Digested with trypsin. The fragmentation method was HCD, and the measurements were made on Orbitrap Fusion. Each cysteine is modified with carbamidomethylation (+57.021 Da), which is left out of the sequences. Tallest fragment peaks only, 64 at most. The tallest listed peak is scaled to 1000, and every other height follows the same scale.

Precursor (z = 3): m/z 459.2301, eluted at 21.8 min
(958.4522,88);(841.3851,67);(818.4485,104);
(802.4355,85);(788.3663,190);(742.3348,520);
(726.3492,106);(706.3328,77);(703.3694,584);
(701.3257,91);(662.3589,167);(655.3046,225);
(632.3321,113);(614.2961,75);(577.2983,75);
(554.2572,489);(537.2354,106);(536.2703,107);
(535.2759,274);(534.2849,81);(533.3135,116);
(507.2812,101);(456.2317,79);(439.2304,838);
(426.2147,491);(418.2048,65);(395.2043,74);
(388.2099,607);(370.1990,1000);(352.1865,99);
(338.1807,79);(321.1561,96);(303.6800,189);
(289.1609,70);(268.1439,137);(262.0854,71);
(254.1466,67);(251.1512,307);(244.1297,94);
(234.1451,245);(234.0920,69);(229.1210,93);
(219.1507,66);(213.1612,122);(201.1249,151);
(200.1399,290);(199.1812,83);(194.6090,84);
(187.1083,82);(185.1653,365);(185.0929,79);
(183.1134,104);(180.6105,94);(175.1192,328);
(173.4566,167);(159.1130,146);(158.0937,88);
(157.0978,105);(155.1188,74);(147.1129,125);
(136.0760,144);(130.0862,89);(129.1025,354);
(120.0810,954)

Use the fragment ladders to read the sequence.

Precursor m/z 459.2301 at 3+ works out to 1374.668 Da neutral mass.

y series, read from the C-terminus, beginning at water plus a proton (19.018):
y1 175.1192: +156.1014 = R
y2 338.1807: +163.0615 = Y
y3 439.2304: +101.0497 = T
y4 554.2572: +115.0268 = a mass that would fit D
y5 655.3046: +101.0474 = T
y6 742.3348: +87.0302 = S
Between the last y ion and the whole peptide (MH+): 633.34 = an open gap

Take a proton (1.007) as the start and read the b series from the N-terminus:
b2 251.1512: +250.1439 = a gap, perhaps H + L/I
b3 388.2099: +137.0587 = H
b4 535.2759: +147.0660 = F

Given the precursor mass, the b ion at 535.2759 and the y ion at 742.3348 break bonds that are 99.07 apart: V

That gives <gap 250.1439>HFVST<gap 115.0268>TYR; these steps do not settle the rest.

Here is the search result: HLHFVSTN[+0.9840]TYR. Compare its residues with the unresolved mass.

- HL: calculated 250.143, observed 250.1439
- N[+0.9840]: calculated 115.027, observed 115.0268
Calculated mass 1374.668 Da; observed 1374.668 Da.

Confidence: firm, 99%
Fragment matches: Imm-F (120.0810), Imm-Y (136.0760), y1-NH3 (158.0937), int(VS-CO) (159.1130), y1 (175.1192), int(VS) (187.1083), b3²⁺ (194.6090), b2 (251.1512), b4²⁺ (268.1439), y2-NH3 (321.1561), y2 (338.1807), b6-H2O²⁺ (352.1865), b3-H2O (370.1990), b3 (388.2099), y3 (439.2304), a4 (507.2812), b4 (535.2759), y4-NH3 (537.2354), y4 (554.2572), y5 (655.3046), b6-H2O (703.3694), y6 (742.3348)